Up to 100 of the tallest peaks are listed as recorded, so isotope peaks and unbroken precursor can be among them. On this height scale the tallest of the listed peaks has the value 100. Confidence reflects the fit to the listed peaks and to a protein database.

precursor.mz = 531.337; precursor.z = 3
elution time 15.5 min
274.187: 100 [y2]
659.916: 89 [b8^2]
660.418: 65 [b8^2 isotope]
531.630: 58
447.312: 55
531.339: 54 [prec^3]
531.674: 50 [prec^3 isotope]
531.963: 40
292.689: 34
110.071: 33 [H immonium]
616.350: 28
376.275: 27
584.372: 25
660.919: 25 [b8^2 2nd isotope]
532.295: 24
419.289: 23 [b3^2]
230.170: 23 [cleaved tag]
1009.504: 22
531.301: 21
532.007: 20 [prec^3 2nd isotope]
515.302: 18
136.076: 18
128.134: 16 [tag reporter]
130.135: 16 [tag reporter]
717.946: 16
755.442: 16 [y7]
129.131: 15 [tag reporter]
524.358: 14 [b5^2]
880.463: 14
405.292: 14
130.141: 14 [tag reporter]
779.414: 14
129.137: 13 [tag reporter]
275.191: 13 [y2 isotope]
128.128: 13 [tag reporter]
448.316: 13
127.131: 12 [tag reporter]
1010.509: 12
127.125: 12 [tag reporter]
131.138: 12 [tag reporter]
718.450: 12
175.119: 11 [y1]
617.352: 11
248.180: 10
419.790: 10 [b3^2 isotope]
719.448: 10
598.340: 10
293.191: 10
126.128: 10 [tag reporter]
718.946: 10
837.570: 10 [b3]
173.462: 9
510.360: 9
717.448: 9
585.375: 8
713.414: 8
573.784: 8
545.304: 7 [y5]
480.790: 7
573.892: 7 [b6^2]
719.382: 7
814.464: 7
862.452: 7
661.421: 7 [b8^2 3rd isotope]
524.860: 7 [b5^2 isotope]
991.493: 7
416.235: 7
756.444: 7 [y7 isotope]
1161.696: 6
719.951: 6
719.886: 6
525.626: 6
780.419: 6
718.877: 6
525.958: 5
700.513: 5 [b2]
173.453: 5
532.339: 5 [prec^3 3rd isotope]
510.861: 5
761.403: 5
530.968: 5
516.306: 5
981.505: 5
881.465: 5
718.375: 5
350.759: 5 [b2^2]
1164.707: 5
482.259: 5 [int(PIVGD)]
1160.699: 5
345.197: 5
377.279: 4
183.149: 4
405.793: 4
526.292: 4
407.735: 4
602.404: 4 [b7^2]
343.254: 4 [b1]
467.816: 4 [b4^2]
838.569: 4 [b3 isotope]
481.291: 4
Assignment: [TMT6plex]-IK[TMT6plex]HPIVGDVR (high)
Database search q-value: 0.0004
Residues whose order the peaks leave open: none
Further peaks fit a co-eluting peptide: [TMT6plex]-DAVTYTEHAK[TMT6plex] (3+, m/z 531.63): y1 376.275, b2 416.235, y2 447.312, b3 515.302, y3 584.372, b4 616.350, y4 713.414, b5 779.414, y5 814.464, b6 880.463, b7 1009.504

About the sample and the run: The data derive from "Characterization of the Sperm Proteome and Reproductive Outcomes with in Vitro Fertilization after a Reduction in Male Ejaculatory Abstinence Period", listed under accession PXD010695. This sample is of Homo sapiens origin. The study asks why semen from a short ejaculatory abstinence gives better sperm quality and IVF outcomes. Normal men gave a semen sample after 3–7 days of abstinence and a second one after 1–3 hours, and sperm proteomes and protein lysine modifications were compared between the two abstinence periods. Conditions of this sample: material: sperm from semen; clinical group: normal. Enzyme used for proteolysis: trypsin. For these measurements the instrument was Orbitrap Fusion and fragmentation was done by HCD.